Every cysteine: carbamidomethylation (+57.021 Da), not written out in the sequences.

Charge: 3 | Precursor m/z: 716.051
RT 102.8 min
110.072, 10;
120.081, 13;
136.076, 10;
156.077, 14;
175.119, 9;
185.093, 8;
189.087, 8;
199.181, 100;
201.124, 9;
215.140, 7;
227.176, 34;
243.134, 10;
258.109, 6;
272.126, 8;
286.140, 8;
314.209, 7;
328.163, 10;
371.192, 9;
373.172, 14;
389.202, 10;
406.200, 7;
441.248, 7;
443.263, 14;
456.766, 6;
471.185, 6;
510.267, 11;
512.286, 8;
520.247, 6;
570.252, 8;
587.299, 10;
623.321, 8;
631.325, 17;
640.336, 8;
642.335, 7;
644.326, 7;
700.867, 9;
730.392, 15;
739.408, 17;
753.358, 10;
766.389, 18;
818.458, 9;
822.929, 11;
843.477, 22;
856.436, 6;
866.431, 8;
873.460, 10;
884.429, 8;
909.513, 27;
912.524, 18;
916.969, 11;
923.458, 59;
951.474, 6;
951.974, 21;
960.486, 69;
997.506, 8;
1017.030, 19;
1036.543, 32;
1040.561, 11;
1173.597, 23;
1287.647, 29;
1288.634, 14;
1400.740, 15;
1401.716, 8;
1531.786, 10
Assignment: ILSSTLMLNHLGLNEYATR
Match confidence: near certain
Modifications: none
Elemental formula: C94H156N26O29S
Intensity explained: 62%
Bonds covered: 15 of 18
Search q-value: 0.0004
Fragment annotation:
  175.119 y1
  510.267 y4
  753.358 y6
  866.431 y7
  923.458 y8
  1036.543 y9
  1173.597 y10
  587.299 y10++
  1287.647 y11
  644.326 y11++
  1400.740 y12
  700.867 y12++
  1531.786 y13
  766.389 y13++
  822.929 y14++
  873.460 y15++
  916.969 y16++
  960.486 y17++
  1017.030 y18++
  227.176 b2
  314.209 b3
  951.474 y17-H2O++
  951.974 y17-NH3++
  199.181 a2
  189.087 internal-ST
  201.124 internal-LS
  215.140 internal-TL
  389.202 internal-LSST
  110.072 immonium H
  136.076 immonium Y

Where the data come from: Proteolysis: trypsin. Fragmentation was carried out by HCD.